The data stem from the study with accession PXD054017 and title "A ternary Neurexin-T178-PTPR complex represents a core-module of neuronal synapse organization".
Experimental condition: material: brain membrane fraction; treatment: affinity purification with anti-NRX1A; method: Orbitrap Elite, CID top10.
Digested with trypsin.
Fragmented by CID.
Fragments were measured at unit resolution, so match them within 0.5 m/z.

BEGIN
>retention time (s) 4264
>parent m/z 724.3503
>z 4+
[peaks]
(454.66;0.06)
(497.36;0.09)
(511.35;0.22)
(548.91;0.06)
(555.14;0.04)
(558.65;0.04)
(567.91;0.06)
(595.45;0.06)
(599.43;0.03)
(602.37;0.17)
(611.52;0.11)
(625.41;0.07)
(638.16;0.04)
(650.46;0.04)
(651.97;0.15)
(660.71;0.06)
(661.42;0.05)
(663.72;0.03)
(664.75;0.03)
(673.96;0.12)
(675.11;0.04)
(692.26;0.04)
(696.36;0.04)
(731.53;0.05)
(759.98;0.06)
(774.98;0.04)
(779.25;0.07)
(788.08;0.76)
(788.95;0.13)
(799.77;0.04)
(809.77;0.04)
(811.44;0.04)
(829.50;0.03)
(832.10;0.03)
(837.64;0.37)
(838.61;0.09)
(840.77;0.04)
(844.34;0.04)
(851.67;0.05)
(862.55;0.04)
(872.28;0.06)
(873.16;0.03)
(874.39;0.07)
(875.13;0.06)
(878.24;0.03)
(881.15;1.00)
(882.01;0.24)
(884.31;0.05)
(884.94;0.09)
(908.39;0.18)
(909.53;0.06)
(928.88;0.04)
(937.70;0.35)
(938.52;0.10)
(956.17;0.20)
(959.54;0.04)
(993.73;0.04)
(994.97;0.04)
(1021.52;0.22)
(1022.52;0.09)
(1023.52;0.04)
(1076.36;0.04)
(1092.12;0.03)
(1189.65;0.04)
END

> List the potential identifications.
* C[Carbamidomethyl]FRGEEEIISVLDYSHC[Carbamidomethyl]SLQQVPK (confident, 99%)

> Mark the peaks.
511.35 = b(8)²⁺, 599.43 = y(5), 611.52 = b(10)²⁺, 673.96 = y(11)²⁺, 731.53 = y(12)²⁺, 774.98 = b(13)²⁺, 788.08 = y(13)²⁺, 837.64 = y(14)²⁺, 881.15 = y(15)²⁺, 908.39 = b(7), 909.53 = b(7)+i, 937.70 = y(16)²⁺, 959.54 = y(8), 1021.52 = b(8), 1022.52 = b(8)+i, 1092.12 = b(18)²⁺

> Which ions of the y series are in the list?
y5, y8, y11, y12, y13, y14, y15 and y16.

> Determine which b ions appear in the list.
b7, b8, b10, b13 and b18.

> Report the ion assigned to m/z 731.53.
Peak at m/z 731.53, assigned y(12)²⁺: the last 12 residues (DYSHCSLQQVPK), charge 2+.